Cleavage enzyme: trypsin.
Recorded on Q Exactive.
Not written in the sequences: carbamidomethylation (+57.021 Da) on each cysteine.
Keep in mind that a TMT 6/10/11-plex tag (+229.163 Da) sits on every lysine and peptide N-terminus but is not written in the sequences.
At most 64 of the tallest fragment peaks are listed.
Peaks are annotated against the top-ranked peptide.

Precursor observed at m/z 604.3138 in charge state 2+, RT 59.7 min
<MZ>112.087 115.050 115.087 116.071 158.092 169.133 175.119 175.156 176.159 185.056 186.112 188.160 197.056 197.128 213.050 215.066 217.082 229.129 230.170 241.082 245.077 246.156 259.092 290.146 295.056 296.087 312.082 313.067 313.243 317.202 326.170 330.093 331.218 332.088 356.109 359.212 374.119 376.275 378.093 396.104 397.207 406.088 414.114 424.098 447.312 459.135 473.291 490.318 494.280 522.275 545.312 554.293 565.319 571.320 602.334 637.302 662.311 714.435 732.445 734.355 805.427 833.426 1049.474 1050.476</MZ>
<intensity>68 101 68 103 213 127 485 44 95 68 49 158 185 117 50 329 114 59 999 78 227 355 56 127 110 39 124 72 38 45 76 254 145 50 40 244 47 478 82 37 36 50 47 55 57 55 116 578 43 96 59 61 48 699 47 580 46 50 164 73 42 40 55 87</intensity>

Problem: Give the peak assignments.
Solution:
* 175.119 = y1 +R
* 246.156 = y2 +A
* 571.320 = y5 +PVE
* 359.212 = b1 +E
* 522.275 = b2 +Y
* 637.302 = b3 +D
* 734.355 = b4 +P
* 833.426 = b5 +V
* 158.092 = y1-NH3
* 229.129 = y2-NH3
* 554.293 = y5-NH3
* 331.218 = a1
* 494.280 = a2
* 805.427 = a5
* 326.170 = int PVE
* 397.207 = int PVEA
* 112.087 = immonium R-NH3
* 230.170 = whole tag

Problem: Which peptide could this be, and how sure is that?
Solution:
1) EYDPVEAR (confidence 99%)

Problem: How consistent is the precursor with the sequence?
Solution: From the calculated m/z, 604.3115, an error of +3.9 ppm follows.